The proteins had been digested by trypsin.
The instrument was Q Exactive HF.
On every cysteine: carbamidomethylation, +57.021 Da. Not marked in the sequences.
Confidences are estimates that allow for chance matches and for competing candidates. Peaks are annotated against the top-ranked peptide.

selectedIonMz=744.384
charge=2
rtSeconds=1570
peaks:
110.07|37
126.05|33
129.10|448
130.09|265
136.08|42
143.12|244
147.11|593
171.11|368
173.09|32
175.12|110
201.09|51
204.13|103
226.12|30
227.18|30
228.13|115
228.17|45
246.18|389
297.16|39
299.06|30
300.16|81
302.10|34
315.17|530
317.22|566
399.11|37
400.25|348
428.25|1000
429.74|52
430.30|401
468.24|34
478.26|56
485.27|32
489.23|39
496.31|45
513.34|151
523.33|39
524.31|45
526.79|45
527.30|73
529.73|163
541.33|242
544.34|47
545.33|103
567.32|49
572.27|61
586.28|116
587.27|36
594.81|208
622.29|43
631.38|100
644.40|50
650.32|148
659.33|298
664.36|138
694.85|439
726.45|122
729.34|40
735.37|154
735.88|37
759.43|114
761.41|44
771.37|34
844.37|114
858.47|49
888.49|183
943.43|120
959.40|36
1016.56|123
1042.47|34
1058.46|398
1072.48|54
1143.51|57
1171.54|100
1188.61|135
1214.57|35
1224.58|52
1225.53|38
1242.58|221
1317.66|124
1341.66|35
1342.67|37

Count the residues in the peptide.
Residues: 14.

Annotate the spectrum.
147.11 [y(1)] | 246.18 [y(2)] | 317.22 [y(3)] | 430.30 [y(4)] | 545.33 [y(5)] | 644.40 [y(6)] | 759.43 [y(7)] | 1016.56 [y(9)] | 1188.61 [y(11)] | 594.81 [y(11)++] | 1317.66 [y(12)] | 659.33 [y(12)++] | 694.85 [y(13)++] | 171.11 [b(2)] | 300.16 [b(3)] | 729.34 [b(7)] | 844.37 [b(8)] | 943.43 [b(9)] | 1058.46 [b(10)] | 529.73 [b(10)++] | 1171.54 [b(11)] | 586.28 [b(11)++] | 1242.58 [b(12)] | 1341.66 [b(13)] | 129.10 [y(1)-H2O] | 130.09 [y(1)-NH3] | 228.17 [y(2)-H2O] | 650.32 [y(12)-H2O++] | 1224.58 [b(12)-H2O] | 143.12 [a(2)] | 735.37 [parent-H2O++] | 173.09 [internal AE-CO] | 201.09 [internal AE] | 302.10 [internal EGD] | 1342.67 [b(13) 13C]

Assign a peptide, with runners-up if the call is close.
VAEGDKEDVDLAVK, firm, 99%

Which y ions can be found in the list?
y1, y2, y3, y4, y5, y6, y7, y9, y11, y12 and y13.

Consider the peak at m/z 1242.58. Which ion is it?
The peak at m/z 1242.58 comes from b(12), that is, the first 12 residues (VAEGDKEDVDLA), charge 1+.

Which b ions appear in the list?
b2, b3, b7, b8, b9, b10, b11, b12 and b13.